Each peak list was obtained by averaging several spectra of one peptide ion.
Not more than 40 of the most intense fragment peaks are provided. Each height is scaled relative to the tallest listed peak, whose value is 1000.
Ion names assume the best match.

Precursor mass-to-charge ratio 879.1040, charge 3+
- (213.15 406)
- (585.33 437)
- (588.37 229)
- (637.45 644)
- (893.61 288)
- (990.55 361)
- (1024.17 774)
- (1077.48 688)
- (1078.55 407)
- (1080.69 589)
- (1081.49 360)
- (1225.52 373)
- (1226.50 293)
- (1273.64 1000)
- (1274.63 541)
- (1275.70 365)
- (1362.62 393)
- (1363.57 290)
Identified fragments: 990.55 -> y9 | 1077.48 -> y10 | 1273.64 -> y12 | 637.45 -> y12^2+ | 1080.69 -> y20^2+ | 1225.52 -> b12 | 1362.62 -> b13 | 1024.17 -> b20^2+ | 1078.55 -> y10 iso1 | 1226.50 -> b12 iso1 | 1274.63 -> y12 iso1 | 1363.57 -> b13 iso1
Top hit: LGSFAHGFTYSGHPVSC(cam)AVAVETLK
Certainty: high, 90%
Chemical formula: C119H179N31O35S
Intensity explained: 75%

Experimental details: The biological material was derived from Zea mays. Note that fragmentation was by HCD. Low-resolution MS/MS; allow 0.5 m/z on fragment masses.